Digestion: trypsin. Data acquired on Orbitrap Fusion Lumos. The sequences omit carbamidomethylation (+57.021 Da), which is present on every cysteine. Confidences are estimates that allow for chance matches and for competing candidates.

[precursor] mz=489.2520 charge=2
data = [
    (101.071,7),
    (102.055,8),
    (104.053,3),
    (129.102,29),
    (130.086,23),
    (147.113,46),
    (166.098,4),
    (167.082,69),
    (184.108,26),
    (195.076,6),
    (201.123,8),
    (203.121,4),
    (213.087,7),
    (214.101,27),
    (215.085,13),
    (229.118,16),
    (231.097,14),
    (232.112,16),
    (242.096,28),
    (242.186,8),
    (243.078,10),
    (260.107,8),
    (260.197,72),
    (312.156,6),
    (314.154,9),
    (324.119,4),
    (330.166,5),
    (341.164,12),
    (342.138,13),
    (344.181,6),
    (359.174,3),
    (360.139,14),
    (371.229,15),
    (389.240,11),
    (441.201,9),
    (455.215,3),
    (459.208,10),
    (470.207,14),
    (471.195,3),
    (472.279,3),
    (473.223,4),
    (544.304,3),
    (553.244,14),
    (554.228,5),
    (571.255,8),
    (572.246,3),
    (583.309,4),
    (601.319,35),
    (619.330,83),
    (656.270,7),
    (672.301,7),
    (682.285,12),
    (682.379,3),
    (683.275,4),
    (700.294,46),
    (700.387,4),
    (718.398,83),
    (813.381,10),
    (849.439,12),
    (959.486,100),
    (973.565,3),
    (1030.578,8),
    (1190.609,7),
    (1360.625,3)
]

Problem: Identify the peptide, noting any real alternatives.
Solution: QMVETELK [99%]

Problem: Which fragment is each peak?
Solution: 147.113 y1; 260.197 y2; 389.240 y3; 619.330 y5; 718.398 y6; 849.439 y7; 260.107 b2; 359.174 b3; 129.102 y1-18; 130.086 y1-17; 242.186 y2-18; 371.229 y3-18; 472.279 y4-18; 601.319 y5-18; 700.387 y6-18; 242.096 b2-18; 243.078 b2-17; 341.164 b3-18; 470.207 b4-18; 471.195 b4-17; 571.255 b5-18; 700.294 b6-18; 813.381 b7-18; 101.071 a1; 232.112 a2; 201.123 internal-VE-28; 213.087 internal-ET-18; 229.118 internal-VE; 231.097 internal-ET; 312.156 internal-VET-18; 330.166 internal-VET; 344.181 internal-TEL; 360.139 internal-ETE; 459.208 internal-VETE; 473.223 internal-ETEL; 102.055 imm E; 104.053 imm M